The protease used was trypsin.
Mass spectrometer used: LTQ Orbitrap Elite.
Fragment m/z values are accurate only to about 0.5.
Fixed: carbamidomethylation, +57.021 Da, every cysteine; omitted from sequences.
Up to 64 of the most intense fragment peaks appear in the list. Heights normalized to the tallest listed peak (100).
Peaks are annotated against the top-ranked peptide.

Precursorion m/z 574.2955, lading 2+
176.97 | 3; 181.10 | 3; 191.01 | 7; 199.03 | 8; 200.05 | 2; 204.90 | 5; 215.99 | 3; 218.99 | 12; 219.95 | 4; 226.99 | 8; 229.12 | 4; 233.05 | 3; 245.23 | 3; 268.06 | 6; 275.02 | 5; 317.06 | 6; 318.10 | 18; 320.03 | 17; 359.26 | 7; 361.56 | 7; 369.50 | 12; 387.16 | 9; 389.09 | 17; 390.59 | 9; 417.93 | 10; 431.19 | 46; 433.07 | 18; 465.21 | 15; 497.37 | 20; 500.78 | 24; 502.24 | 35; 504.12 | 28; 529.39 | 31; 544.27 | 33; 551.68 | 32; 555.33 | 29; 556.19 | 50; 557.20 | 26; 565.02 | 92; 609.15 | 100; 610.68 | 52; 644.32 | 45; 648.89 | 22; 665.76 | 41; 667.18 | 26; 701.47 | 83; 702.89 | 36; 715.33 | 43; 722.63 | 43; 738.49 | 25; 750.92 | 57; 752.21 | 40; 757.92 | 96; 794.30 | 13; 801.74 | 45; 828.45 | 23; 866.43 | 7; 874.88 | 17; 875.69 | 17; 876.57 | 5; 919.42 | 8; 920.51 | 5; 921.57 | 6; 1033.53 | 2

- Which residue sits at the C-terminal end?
  Arginine, i.e. R.

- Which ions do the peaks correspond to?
  181.10 = y1+; 268.06 = y2+; 497.37 = y4+; 644.32 = y5+; 715.33 = y6+; 828.45 = y7+; 320.03 = b3+; 433.07 = b4+; 504.12 = b5+; 565.02 = precursor-H2O++

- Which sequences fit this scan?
  DGFLAFQTSR[Label:13C(6)]
Confidence: very high, 99%